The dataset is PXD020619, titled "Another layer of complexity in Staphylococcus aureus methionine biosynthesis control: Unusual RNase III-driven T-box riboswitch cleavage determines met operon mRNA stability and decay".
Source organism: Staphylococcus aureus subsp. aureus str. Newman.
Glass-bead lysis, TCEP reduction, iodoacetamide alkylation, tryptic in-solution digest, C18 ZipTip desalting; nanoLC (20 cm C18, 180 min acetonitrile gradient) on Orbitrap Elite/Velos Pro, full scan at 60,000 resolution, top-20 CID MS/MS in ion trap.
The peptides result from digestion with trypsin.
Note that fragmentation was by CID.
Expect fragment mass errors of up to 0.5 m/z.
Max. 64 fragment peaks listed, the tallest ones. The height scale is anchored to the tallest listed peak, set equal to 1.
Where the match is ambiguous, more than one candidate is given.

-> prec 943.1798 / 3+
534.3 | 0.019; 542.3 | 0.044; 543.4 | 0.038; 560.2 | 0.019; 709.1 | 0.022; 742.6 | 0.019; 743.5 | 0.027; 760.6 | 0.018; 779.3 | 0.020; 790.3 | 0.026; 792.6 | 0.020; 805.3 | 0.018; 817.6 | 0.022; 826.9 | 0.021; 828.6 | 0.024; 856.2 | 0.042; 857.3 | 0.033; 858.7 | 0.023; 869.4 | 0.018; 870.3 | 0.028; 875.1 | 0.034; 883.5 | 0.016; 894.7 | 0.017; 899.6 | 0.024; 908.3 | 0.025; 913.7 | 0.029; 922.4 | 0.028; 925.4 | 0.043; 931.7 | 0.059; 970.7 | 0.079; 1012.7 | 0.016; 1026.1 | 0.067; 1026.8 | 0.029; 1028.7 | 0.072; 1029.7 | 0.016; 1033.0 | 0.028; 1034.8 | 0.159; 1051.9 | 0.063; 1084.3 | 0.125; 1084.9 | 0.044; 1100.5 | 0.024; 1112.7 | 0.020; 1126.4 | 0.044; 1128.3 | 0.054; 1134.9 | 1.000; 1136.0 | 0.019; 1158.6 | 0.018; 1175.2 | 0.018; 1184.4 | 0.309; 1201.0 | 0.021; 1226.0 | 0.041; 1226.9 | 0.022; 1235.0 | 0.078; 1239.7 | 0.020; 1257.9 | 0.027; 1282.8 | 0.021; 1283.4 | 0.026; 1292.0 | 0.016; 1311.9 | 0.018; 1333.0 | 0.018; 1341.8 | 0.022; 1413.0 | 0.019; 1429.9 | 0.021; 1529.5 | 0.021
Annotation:
mz,ion
542.3,b6-H2O
870.3,b9-H2O
913.7,y16++
970.7,y17++
1034.8,y18++
1084.3,y19++
1134.9,y20++
1184.4,y21++
1257.9,y11
Ranking:
* MGGNTVTVQNLEVVQVDTENKVILVK, 0.99
PTMs: none
Formula: C122H211N33O41S
Mass error: +0.5 ppm
Intensity explained: 53%
From protein: Large ribosomal subunit protein uL3 (rplC, A6QJ92)
Taxon: Staphylococcus aureus
Order taken from the database: M1-T5, L11-Q15, V16-K26